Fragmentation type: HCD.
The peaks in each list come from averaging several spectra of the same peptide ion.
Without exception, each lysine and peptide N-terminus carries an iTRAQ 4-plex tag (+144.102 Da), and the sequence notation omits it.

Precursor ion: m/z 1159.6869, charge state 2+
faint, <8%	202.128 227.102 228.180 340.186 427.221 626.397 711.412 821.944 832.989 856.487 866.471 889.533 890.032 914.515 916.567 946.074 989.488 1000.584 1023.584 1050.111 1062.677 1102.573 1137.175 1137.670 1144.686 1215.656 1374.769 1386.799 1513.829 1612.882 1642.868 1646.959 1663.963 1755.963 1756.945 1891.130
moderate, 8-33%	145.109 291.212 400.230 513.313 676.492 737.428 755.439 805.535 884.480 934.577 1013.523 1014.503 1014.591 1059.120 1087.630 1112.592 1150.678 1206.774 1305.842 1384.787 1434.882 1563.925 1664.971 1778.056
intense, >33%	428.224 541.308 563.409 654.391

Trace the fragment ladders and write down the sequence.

The precursor has m/z 1159.6869 and charge 2+, which gives a neutral mass of 2317.359 Da.

The y ladder begins at 19.018 (water plus a proton) and is read from the C-terminus:
y1 291.212: +272.194 = K(+144.10)
y2 563.409: +272.197 = K(+144.10)
y3 676.492: +113.083 = L/I
y4 805.535: +129.043 = E
y5 934.577: +129.042 = E
y6 1206.774: +272.197 = K(+144.10)
y7 1305.842: +99.068 = V
y8 1434.882: +129.040 = E
y9 1563.925: +129.043 = E
y10 1664.971: +101.046 = T
y11 1778.056: +113.085 = L/I
y12 1891.130: +113.074 = L/I
Step from the final y ion to the whole peptide (MH+): 427.24 = a gap consistent with P + W, after taking off the terminal +144.10

The b series is read from the N-terminus and starts from a proton (1.007):
b1 202.128: +201.121 = G with the terminal +144.10
b3 428.224: +226.096 = a gap consistent with E + P
b4 541.308: +113.084 = L/I
b5 654.391: +113.083 = L/I
b6 755.439: +101.048 = T
b7 884.480: +129.041 = E
b8 1013.523: +129.043 = E
b9 1112.592: +99.069 = V
b10 1384.787: +272.195 = K(+144.10)
b11 1513.829: +129.042 = E
b12 1642.868: +129.039 = E
b13 1755.963: +113.095 = L/I
Interval from the last b ion to the full peptide (MH+ less H2O): 544.39 = maybe K(+144.10) + K(+144.10)

That gives G{226.096}LLTEEVKEELKK; these steps do not settle the rest. Read L as L or I.

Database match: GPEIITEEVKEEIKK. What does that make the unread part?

226.096 Da is PE, whose residues add up to 226.095.
The peptide's calculated mass is 2317.359 Da.

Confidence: confident
Fragment ions:
145.109 → cleaved tag
202.128 → b1
227.102 → int. PE
291.212 → y1
340.186 → int. PEI
400.230 → a3
428.224 → b3
513.313 → a4
541.308 → b4
563.409 → y2
626.397 → a5
654.391 → b5
676.492 → y3
737.428 → b6-H2O
755.439 → b6
805.535 → y4
821.944 → b12²⁺
832.989 → y10²⁺
856.487 → a7
866.471 → b7-H2O
884.480 → b7
889.533 → y11²⁺
890.032 → y11²⁺ M+1
916.567 → y5-H2O
934.577 → y5
946.074 → y12²⁺
1013.523 → b8
1050.111 → y14-H2O²⁺
1059.120 → y14²⁺
1112.592 → b9
1150.678 → precursor-H2O²⁺
1206.774 → y6
1305.842 → y7
1384.787 → b10
1434.882 → y8
1513.829 → b11
1563.925 → y9
1642.868 → b12
1646.959 → y10-H2O
1664.971 → y10
1755.963 → b13
1756.945 → b13 M+1
1778.056 → y11
1891.130 → y12